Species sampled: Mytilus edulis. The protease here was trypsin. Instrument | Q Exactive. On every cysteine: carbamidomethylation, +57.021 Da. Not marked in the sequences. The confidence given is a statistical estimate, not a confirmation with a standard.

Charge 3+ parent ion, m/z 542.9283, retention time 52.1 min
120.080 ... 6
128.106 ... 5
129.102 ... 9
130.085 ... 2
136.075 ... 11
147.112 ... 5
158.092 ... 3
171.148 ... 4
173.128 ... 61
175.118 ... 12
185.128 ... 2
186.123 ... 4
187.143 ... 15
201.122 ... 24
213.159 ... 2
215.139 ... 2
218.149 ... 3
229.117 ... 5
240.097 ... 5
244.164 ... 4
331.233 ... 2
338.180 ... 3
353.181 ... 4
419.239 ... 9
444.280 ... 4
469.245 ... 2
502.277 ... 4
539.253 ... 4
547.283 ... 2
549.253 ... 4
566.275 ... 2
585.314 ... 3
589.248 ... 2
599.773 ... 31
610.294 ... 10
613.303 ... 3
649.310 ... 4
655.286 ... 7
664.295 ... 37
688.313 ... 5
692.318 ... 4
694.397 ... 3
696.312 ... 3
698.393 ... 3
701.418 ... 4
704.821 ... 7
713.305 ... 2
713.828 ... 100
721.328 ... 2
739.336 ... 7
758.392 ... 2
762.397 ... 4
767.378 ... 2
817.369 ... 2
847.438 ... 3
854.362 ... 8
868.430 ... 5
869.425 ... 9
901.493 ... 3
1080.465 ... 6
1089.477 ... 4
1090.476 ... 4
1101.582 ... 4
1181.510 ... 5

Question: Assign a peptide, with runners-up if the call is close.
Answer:
#1 SIVETSRDEASNYR - 99%

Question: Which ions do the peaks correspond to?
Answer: 136.075 immonium Y, 158.092 y_1-NH3, 173.128 a_2, 175.118 y_1, 201.122 b_2, 213.159 internal IV, 229.117 internal VE, 338.180 y_2, 539.253 y_4, 549.253 y_9(2+), 599.773 y_10(2+), 610.294 y_5, 655.286 y_11-H2O(2+), 664.295 y_11(2+), 704.821 y_12-H2O(2+), 713.828 y_12(2+), 721.328 y_6-H2O, 739.336 y_6, 854.362 y_7, 1080.465 y_9-NH3, 1181.510 y_10-NH3

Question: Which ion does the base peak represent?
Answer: The annotation at m/z 713.828 is y_12(2+), which stands for the last 12 residues (VETSRDEASNYR), charge 2+.

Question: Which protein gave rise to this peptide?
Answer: Proteasome subunit alpha type (MEDL_35177, A0A8S3STA3), residues 87 to 100.

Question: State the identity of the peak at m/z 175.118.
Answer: The signal at m/z 175.118 corresponds to y_1, namely the last residue (R), charge 1+.

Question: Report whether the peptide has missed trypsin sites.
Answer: 1 missed, following R7.